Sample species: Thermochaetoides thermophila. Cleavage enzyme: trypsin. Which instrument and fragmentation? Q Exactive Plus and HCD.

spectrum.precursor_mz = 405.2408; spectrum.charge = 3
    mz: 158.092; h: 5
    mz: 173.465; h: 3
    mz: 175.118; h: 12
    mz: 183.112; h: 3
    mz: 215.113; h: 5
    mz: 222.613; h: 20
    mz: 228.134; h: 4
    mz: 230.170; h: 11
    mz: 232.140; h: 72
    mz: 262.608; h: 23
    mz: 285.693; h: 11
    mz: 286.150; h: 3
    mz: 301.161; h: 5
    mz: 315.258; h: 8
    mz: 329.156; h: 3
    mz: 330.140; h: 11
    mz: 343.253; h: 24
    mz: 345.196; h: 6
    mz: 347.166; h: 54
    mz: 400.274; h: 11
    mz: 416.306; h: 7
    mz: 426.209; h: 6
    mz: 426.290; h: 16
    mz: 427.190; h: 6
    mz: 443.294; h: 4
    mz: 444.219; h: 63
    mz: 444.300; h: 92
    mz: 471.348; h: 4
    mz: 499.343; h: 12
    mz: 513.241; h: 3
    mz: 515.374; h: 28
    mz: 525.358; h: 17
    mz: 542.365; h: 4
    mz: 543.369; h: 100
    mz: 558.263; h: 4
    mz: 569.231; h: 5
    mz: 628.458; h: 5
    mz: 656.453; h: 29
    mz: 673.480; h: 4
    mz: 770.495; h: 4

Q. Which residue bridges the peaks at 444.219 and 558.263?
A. The gap is 114.044, which matches asparagine (N), residue mass 114.043.

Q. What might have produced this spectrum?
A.
1. [TMT6plex]-LTVLNPN[Deamidated]GR, very high

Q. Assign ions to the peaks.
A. 158.092 y1-NH3+; 175.118 y1+; 215.113 y2-NH3+; 222.613 y4++; 228.134 int(LN); 230.170 intact tag; 232.140 y2+; 315.258 a1+; 329.156 y3-H2O+; 330.140 y3-NH3+; 343.253 b1+; 347.166 y3+; 416.306 a2+; 426.209 y4-H2O+; 426.290 b2-H2O+; 427.190 y4-NH3+; 444.219 y4+; 444.300 b2+; 515.374 a3+; 525.358 b3-H2O+; 543.369 b3+; 558.263 y5+; 628.458 a4+; 656.453 b4+; 770.495 b5+